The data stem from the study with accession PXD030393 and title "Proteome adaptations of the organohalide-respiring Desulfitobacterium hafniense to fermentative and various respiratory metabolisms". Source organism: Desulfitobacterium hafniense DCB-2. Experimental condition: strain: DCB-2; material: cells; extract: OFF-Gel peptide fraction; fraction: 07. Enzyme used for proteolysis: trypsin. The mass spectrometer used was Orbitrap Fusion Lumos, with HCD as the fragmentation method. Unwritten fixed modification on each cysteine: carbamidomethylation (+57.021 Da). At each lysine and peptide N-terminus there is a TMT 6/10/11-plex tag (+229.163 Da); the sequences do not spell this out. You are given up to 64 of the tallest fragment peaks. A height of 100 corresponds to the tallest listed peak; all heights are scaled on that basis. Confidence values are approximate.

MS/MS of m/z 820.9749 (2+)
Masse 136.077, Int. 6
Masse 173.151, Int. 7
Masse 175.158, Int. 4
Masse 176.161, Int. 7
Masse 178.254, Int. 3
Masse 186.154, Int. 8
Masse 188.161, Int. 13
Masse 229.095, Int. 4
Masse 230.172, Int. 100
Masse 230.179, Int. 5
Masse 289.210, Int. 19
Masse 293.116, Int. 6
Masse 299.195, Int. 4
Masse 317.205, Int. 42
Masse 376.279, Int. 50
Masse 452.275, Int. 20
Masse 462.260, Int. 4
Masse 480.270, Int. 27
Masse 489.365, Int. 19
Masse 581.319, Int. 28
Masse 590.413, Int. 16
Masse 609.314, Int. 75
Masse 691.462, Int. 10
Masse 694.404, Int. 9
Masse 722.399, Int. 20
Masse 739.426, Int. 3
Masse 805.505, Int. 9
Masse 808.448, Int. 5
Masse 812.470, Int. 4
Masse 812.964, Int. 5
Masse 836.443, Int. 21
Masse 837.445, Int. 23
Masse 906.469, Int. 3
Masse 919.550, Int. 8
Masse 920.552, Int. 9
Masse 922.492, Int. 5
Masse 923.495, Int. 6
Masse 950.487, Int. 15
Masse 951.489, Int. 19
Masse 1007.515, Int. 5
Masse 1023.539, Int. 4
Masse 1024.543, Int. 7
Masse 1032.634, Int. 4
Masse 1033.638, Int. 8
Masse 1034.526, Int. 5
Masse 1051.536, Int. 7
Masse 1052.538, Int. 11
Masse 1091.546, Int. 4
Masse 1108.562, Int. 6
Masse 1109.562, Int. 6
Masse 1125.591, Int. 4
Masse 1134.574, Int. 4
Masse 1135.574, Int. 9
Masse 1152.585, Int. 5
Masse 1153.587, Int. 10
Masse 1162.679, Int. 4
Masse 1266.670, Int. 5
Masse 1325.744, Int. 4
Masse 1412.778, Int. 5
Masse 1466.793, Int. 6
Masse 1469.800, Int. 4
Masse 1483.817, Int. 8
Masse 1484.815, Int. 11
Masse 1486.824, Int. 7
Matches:
* SYELNNTTIK, very high, 99%
Mods: only the fixed ones
Formula: C67[13C]8H123N15[15N]2O23
Error: +10.1 ppm
Share of listed intensity explained: 72%
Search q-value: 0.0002
Organism: Desulfitobacterium hafniense
Observed mass: 1639.935 Da
Residues whose order the peaks leave open: none
Labelled peaks: cleaved tag = 230.172, b3 = 609.314, y1 = 376.279, b1 = 317.205, a3 = 581.319, b2 = 480.270, b5 iso1 = 837.445, b5 = 836.443, b4 = 722.399, a2 = 452.275, a1 = 289.210, y2 = 489.365, y3 = 590.413, b6 = 950.487, y4 = 691.462, a4 = 694.404, y5 = 805.505, y6 = 919.550, b7 = 1051.536, internal-YE = 293.116, a6 iso1 = 923.495, imm Y = 136.077, a6 = 922.492, a5 = 808.448, b8 = 1152.585, a7 = 1023.539, internal-NN = 229.095, y7 = 1032.634, b8-H2O = 1134.574, b2-H2O = 462.260